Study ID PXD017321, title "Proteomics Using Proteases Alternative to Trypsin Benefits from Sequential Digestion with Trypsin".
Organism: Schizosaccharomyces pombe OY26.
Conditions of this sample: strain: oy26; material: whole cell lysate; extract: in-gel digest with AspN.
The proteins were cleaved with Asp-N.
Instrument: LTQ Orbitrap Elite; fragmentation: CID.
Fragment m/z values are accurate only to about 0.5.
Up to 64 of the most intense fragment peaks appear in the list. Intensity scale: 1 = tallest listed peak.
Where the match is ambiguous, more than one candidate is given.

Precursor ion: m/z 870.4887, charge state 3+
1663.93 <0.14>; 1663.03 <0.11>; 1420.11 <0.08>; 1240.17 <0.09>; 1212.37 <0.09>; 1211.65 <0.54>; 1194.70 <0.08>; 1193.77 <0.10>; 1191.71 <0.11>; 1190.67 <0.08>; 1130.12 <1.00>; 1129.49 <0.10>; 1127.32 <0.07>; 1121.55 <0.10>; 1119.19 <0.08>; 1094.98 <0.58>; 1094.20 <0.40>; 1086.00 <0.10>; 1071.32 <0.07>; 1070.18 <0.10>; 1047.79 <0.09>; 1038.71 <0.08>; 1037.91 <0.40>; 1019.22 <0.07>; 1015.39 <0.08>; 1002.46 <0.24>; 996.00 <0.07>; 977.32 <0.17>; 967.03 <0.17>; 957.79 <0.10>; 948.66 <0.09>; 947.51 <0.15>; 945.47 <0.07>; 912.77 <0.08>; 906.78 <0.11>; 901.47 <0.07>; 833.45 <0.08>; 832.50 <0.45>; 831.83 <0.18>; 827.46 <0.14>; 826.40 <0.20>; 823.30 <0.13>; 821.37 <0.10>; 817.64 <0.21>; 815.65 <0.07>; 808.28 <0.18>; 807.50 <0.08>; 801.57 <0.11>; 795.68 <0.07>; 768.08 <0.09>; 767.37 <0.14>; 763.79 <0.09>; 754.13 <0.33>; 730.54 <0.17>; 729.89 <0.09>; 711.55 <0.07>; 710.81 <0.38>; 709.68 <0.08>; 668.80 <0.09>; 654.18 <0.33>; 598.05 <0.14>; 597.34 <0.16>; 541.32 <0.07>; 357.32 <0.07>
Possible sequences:
1. DAGLIAGLNVLRIINEPTAAAIAYGL - highly likely
PTMs: none
Calculated monoisotopic mass: 2608.4588 Da
Mass error: -5.6 ppm
Cleavages seen: 16 of 25
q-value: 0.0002
Measured neutral mass: 2608.444 Da
Order taken from the database: D1-A2, G3-L4, I5-A6, G7-L8, N9-R12, P17-A19
Annotated peaks: b4 = 357.32 | b6 = 541.32 | b12(2+) = 597.34 | b13(2+) = 654.18 | b14(2+) = 710.81 | b8 = 711.55 | b15(2+) = 767.37 | b9-H2O = 807.50 | b16(2+) = 831.83 | y10 = 947.51 | y10 iso1 = 948.66 | b19-H2O(2+) = 957.79 | b19(2+) = 967.03 | b20(2+) = 1002.46 | b21(2+) = 1037.91 | b22(2+) = 1094.20 | y22(2+) = 1127.32 | b23(2+) = 1130.12 | y12 = 1190.67 | b12 = 1193.77 | b12 iso1 = 1194.70 | b24(2+) = 1211.65 | y24(2+) = 1212.37 | b25(2+) = 1240.17 | b14 = 1420.11 | b16 = 1663.03 | b16 iso1 = 1663.93